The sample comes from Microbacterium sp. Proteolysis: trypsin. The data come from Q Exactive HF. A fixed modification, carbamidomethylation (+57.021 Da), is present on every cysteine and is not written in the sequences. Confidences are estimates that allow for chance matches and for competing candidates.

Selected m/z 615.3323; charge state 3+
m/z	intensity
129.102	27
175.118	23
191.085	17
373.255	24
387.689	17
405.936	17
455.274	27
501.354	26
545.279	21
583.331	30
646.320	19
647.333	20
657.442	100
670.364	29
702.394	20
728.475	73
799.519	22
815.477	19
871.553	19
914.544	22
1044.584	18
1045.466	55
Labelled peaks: 175.118 (y1), 373.255 (y3), 501.354 (y4), 657.442 (y6), 728.475 (y7), 799.519 (y8), 914.544 (y9), 455.274 (b4), 583.331 (b5), 670.364 (b6), 1045.466 (b9)
Match: RGQIQSMEDAAGVKVVR (99%)
PTMs: none | Formula: C76H134N26O25S | Monoisotopic mass: 1842.9734 Da | Error: +0.9 ppm | Cleavages seen: 10 of 16 | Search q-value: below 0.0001 | Measured neutral mass: 1842.975 Da